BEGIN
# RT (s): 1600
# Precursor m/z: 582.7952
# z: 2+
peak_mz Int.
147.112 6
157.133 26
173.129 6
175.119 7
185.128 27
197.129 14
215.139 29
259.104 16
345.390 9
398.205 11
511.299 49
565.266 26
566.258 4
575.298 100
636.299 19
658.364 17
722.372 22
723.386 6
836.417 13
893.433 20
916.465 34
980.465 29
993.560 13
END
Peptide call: LASGNFPVM(ox)GR - 95%
Formula: C50H81N15O15S
Mass error: +0.1 ppm
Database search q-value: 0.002
From protein: Probable alpha,alpha-trehalose-phosphate synthase [UDP-forming] 7 (TPS7, Q9LMI0)
Protein's organism: Arabidopsis thaliana
Residues the ladder does not order: L1-A2, P7-G10
Peak labels:
mz,ion
157.133,a2
175.119,y1
185.128,b2
197.129,int(PV)
259.104,int(SGN)
511.299,y5-CH4SO
575.298,y5
722.372,y6
836.417,y7
893.433,y8
916.465,y9-CH4SO
980.465,y9

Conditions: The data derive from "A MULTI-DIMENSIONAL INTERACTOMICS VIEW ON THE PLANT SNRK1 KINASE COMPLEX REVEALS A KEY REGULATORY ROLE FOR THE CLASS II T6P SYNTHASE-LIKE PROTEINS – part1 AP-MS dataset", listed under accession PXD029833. Origin (species): Arabidopsis thaliana. Peptides were produced with trypsin as the protease.